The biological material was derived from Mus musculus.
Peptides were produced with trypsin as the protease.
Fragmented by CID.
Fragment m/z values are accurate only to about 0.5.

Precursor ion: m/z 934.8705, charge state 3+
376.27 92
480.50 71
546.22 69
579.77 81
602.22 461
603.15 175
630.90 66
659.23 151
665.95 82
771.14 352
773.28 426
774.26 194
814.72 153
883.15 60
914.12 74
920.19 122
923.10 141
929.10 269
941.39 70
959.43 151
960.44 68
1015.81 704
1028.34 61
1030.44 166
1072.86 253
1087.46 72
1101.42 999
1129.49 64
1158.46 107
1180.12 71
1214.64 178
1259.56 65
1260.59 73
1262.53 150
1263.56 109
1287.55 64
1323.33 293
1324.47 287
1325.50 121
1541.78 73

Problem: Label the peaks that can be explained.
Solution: {"y1 +K[TMT6plex]": 376.27, "y3 +PE": 602.22, "y4 +K[TMT6plex]": 959.43, "y5 +A": 1030.44, "y6^2 +Q": 579.77, "y7 +T": 1259.56, "y8^2 +A": 665.95, "y10^2 +PL": 771.14, "y11^2 +S": 814.72, "y15^2": 1015.81, "y16^2 +N": 1072.86, "y17^2 +L": 1129.49, "y18^2 +T": 1180.12, "b3 +[TMT6plex]-SQT": 546.22, "b4 +L": 659.23, "b5 +N": 773.28, "b7 +PA": 941.39, "b8 +S": 1028.34, "b10 +FS": 1262.53, "b17^2": 1101.42, "b19^2 +PE": 1214.64, "b9-NH3 or y6": 1158.46, "precursor-H2O^3": 929.10, "y3 13C": 603.15, "b5 13C": 774.26, "y4 13C": 960.44, "b10 13C": 1263.56}

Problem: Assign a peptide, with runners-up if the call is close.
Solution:
#1 [TMT6plex]-SQTLNPASFSPLATQAK[TMT6plex]PEK[TMT6plex] - 0.99

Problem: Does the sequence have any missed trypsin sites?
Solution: It has none.

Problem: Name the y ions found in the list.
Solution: y1, y3, y4, y5, y6, y7, y8, y10, y11, y15, y16, y17 and y18.